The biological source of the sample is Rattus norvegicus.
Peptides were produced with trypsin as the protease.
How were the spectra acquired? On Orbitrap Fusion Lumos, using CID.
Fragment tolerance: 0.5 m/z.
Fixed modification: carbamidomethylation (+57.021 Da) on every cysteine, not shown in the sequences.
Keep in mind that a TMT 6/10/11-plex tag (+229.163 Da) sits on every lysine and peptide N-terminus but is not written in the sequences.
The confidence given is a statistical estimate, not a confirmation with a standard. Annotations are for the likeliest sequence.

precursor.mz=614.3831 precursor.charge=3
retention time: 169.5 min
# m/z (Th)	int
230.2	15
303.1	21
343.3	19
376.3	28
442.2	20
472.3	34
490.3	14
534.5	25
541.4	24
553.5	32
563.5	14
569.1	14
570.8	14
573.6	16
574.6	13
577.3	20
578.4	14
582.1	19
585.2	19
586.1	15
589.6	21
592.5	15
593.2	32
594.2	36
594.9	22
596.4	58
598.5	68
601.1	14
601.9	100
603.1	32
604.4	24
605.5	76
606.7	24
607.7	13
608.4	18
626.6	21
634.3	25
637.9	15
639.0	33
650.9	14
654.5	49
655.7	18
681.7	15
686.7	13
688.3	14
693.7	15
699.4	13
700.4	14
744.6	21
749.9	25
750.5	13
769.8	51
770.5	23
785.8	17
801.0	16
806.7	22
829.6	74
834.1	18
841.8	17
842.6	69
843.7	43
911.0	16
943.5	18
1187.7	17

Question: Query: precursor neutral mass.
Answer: That works out to 1840.127 Da: (m/z − 1.00728) × 3.

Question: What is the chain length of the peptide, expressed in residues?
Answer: A total of 12 residues.

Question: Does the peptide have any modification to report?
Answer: No, nothing to report.

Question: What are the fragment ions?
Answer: 303.1 = y2 | 343.3 = b1 | 442.2 = b2 | 472.3 = y6^2+ | 541.4 = b3 | 594.2 = y8^2+ | 608.4 = precursor-H2O^3+ | 650.9 = y9^2+ | 654.5 = b4 | 655.7 = b4 isotope | 700.4 = y10^2+ | 749.9 = y11^2+ | 769.8 = b10^2+ | 834.1 = b11^2+ | 943.5 = y6 | 1187.7 = y8

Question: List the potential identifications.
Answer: LVVLPFPGKEQR (99%)

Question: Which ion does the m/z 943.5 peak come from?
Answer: m/z 943.5 is identified as y6, representing the last 6 residues (PGKEQR), charge 1+.

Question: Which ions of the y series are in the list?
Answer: y2, y6, y8, y9, y10 and y11.